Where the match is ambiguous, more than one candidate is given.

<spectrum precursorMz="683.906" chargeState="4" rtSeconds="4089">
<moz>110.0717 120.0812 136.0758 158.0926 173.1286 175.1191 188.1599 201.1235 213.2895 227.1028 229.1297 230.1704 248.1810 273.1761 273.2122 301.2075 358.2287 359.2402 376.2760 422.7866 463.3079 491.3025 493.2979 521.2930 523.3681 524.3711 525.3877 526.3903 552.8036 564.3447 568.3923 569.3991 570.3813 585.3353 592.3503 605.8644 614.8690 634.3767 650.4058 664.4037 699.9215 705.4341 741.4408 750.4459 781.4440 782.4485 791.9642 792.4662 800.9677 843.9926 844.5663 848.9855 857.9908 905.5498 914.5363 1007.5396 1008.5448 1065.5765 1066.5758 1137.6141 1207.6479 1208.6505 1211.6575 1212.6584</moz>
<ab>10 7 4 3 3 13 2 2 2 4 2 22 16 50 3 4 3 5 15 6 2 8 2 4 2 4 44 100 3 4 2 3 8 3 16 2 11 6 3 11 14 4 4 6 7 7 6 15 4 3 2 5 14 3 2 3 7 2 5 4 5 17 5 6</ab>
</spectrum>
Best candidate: (tmt)-SGLK(tmt)PGETVATTNLLSLTDK(tmt)
Match confidence: 99%
Alternatives: nothing close
Modifications: a TMT 6/10/11-plex tag on the N-terminus, a TMT 6/10/11-plex tag on K4 and a TMT 6/10/11-plex tag on K20
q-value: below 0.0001
Protein match: Secretion protein HlyD (Synpcc7942_2368, Q31KM1)
Protein positions: 345-364
Species: Synechococcus elongatus
Measured neutral mass: 2731.595 Da
Residues whose order the peaks leave open: S1-K4, P5-E7
Peak annotations: tag ion at 230.1704 | y1 at 376.2760 | b4++ at 422.7866 | y2 at 491.3025 | b7++ at 564.3447 | y3 at 592.3503 | b8-H2O++ at 605.8644 | b8++ at 614.8690 | b9++ at 664.4037 | b10++ at 699.9215 | y4 at 705.4341 | b11-H2O++ at 741.4408 | b11++ at 750.4459 | b12-H2O++ at 791.9642 | y5 at 792.4662 | b12++ at 800.9677 | b4 at 844.5663 | b13-H2O++ at 848.9855 | b13++ at 857.9908 | y6 at 905.5498 | b14++ at 914.5363
Further peaks fit a co-eluting peptide: (tmt)-AGYLFPEIAR/2 at m/z 683.39, with y1 at 175.1191 | b2 at 358.2287 | y3 at 359.2402 | b3 at 521.2930 | y5 at 585.3353 | b4 at 634.3767 | b5 at 781.4440 | b7 at 1007.5396 | y8 at 1008.5448 | y9 at 1065.5765

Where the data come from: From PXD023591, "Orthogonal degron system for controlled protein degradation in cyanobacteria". This sample is of Synechococcus elongatus PCC 7942 = FACHB-805 origin. Sample details: strain: PCC 7942; method: TMT labelling, nanoLC-MS/MS Q Exactive HF-X, HCD DDA; mixed conditions: uninduced, 2 h induced, 4 h induced degron system (3 replicates each). Cleavage enzyme: trypsin.